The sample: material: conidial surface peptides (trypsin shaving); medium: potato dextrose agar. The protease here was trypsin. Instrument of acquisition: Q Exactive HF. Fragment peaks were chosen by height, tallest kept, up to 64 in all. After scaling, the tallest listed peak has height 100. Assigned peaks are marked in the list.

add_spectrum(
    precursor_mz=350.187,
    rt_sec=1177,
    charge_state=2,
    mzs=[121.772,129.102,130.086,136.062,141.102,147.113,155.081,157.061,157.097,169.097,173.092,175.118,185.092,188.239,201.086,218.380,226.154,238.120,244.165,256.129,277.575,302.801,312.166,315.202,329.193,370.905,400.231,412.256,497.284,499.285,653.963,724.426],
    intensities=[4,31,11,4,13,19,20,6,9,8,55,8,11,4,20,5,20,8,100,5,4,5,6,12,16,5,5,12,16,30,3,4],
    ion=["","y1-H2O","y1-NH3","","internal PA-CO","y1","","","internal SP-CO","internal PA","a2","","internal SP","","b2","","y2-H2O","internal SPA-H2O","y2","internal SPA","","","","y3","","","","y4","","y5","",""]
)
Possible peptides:
1. AESPAPK | 0.99
Elemental formula: C30H50N8O11
Calculated monoisotopic mass: 698.3599 Da
Bond coverage: 5 of 6
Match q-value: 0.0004
Neutral mass: 698.359 Da
Stretches of unproven order: A1-E2